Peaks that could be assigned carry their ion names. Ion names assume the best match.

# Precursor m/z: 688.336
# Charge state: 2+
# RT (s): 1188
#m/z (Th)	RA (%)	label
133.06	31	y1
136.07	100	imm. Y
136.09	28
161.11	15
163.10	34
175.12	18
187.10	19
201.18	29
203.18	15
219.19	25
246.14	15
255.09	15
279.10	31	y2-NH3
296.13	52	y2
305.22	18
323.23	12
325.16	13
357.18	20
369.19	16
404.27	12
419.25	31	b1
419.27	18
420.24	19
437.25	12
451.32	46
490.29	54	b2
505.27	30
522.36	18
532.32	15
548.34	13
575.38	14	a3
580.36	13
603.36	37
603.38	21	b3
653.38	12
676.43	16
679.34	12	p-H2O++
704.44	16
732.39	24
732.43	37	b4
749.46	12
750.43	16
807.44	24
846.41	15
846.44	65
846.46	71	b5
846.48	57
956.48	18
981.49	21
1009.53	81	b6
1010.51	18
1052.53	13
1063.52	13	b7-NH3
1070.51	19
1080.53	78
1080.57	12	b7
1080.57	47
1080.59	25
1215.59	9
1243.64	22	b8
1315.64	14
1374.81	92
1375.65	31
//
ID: (itraq8)-NALENYAYN - 0.99
Intensity explained: 33%
Backbone bonds with an ion: 8 of 8
Precursor neutral mass: 1374.657 Da
Order not fixed by the main ion series: none

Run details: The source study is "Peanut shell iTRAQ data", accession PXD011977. Origin (species): Arachis hypogaea. The sample: run type: fraction series; material: shell; extract: high-pH reversed-phase peptide fraction; itraq channels: mixed treatment conditions. Proteins were proteolysed with trypsin. Instrument for these spectra: TripleTOF 5600.